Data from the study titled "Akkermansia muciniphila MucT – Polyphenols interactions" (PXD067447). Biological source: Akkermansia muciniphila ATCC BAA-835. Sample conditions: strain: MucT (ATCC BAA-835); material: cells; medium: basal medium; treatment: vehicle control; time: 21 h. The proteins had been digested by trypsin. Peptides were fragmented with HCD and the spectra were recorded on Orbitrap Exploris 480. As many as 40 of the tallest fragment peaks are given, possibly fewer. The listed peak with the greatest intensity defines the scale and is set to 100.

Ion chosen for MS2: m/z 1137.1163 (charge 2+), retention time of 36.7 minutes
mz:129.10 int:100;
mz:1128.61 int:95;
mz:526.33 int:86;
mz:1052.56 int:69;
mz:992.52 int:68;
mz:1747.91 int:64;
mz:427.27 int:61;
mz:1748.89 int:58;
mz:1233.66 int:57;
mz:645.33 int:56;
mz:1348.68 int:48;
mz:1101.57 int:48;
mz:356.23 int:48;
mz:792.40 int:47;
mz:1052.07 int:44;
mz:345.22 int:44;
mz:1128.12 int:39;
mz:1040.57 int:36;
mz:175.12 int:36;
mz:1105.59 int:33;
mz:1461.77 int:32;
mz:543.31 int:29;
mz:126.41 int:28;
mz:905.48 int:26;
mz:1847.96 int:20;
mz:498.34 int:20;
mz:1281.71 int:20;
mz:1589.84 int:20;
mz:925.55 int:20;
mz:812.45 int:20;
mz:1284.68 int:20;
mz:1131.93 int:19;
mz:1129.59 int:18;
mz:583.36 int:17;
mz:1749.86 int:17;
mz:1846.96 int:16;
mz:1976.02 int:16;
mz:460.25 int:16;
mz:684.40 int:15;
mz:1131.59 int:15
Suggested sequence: GLKGAVGTQLDQLSLFGQDAVR (confidence 0.99)
Modified residues: none
Chemical formula: C99H165N29O32
Calculated mass: 2272.2175 Da
Share of listed intensity explained: 70%
Bond coverage: 17 of 21
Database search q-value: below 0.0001
Protein match: Adenylosuccinate lyase (Amuc_1941, B2UNN8)
Residues: 186-207
Protein's organism: Akkermansia muciniphila
Measured neutral mass: 2272.218 Da
Peaks accounted for: 175.12: y1; 345.22: y3; 356.23: b4; 427.27: b5; 460.25: y4; 498.34: a6; 526.33: b6; 583.36: b7; 645.33: y6; 684.40: b8; 792.40: y7; 905.48: y8; 925.55: b10; 992.52: y9; 1040.57: b11; 1052.07: y20^2+; 1105.59: y10; 1128.12: prec-H2O^2+; 1128.61: prec-NH3^2+; 1233.66: y11; 1281.71: b13; 1348.68: y12; 1461.77: y13; 1589.84: y14; 1747.91: y16; 1846.96: y17; 1847.96: y17 iso1